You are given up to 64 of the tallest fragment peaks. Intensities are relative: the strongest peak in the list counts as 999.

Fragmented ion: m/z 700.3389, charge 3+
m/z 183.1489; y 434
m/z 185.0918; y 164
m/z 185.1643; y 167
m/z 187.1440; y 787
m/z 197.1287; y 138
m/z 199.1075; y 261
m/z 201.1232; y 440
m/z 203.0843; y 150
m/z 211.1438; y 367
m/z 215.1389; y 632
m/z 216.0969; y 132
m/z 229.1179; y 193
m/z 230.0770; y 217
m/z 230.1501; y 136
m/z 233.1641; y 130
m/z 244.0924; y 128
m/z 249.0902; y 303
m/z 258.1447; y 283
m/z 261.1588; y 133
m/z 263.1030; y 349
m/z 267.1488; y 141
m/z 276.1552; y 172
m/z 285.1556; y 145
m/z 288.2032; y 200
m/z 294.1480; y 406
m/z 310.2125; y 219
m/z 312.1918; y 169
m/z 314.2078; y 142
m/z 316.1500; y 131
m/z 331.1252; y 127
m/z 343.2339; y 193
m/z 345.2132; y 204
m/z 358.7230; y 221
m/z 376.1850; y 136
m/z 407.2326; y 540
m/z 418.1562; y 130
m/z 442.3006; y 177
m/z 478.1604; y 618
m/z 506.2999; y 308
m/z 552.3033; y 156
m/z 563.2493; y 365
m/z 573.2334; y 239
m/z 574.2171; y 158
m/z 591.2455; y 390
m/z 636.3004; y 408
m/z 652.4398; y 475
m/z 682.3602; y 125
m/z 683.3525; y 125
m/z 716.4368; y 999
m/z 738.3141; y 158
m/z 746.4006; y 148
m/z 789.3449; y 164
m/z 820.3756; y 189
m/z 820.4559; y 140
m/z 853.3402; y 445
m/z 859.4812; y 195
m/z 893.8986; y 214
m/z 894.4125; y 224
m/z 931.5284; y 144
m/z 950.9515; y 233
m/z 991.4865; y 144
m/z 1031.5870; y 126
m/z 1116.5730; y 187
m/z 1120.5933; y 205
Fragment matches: 294.1480 y2 | 407.2326 y3 | 506.2999 y4 | 716.4368 y6 | 358.7230 y6²⁺ | 931.5284 y8 | 249.0902 b2 | 478.1604 b4 | 591.2455 b5 | 738.3141 b6 | 853.3402 b7 | 230.1501 y2-CH4SO | 343.2339 y3-CH4SO | 442.3006 y4-CH4SO | 652.4398 y6-CH4SO | 185.0918 b2-CH4SO | 573.2334 b5-H2O | 574.2171 b5-NH3 | 789.3449 b7-CH4SO | 563.2493 a5 | 310.2125 PLV internal | 312.1918 TPL internal | 316.1500 DIS internal | 331.1252 TND internal | 376.1850 DIF internal | 418.1562 SDNT internal
Candidate sequences:
- M(+15.99)TNDIFDISDNTPLVLM(+15.99)K, 0.99
Precursor error: -0.7 ppm
Share of listed intensity explained: 46%
Species: Chlorobaculum tepidum
Observed mass: 2097.995 Da
Residues the ladder does not order: M1-T2, N3-D4, I8-D10, N11-T12, P13-L14, M17-K18

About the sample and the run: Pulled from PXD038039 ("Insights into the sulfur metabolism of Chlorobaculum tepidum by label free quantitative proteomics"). The biological source of the sample is Chlorobaculum tepidum TLS. The sample: material: whole cell lysate; time: 40 hours post incubation. Digestion protease: trypsin. The experiment used HCD for fragmentation.